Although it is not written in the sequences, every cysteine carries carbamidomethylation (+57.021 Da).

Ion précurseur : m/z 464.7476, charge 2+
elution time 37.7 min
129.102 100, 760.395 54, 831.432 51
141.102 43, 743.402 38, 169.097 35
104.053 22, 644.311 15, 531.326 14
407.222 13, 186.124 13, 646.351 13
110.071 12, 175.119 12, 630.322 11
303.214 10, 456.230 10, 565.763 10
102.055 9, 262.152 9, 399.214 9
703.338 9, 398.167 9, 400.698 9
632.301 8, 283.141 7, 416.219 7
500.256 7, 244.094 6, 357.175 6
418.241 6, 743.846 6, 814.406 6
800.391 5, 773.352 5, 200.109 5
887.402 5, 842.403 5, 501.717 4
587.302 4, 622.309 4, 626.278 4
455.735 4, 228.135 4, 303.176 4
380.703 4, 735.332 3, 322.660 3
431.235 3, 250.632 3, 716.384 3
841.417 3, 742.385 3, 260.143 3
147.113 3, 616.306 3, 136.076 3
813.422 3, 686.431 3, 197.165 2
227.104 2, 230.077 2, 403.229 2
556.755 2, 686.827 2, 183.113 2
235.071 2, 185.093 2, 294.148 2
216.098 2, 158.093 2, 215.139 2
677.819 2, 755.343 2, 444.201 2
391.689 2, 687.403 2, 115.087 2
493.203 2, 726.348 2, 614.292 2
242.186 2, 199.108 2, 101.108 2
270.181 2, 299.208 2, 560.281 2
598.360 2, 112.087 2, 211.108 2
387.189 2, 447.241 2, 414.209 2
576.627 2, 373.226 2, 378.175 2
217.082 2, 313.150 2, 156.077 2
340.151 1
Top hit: PANDIDRK (0.99)
PTMs: none | Molecular formula: C38H65N13O14
Interpreted peaks: 101.108 = immonium K, 112.087 = immonium R-NH3, 129.102 = y1-H2O, 141.102 = a2, 147.113 = y1, 169.097 = b2, 283.141 = b3, 303.214 = y2, 380.703 = y6(2+), 391.689 = b7(2+), 398.167 = b4, 416.219 = y7(2+), 418.241 = y3, 456.230 = parent-NH3(2+), 531.326 = y4, 626.278 = b6, 646.351 = y5, 742.385 = y6-H2O, 760.395 = y6, 813.422 = y7-H2O, 814.406 = y7-NH3, 831.432 = y7

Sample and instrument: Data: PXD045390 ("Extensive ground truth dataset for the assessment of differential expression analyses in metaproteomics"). Digestion of the proteins employed trypsin. Instrument: Orbitrap Exploris 480 (fragmentation by HCD).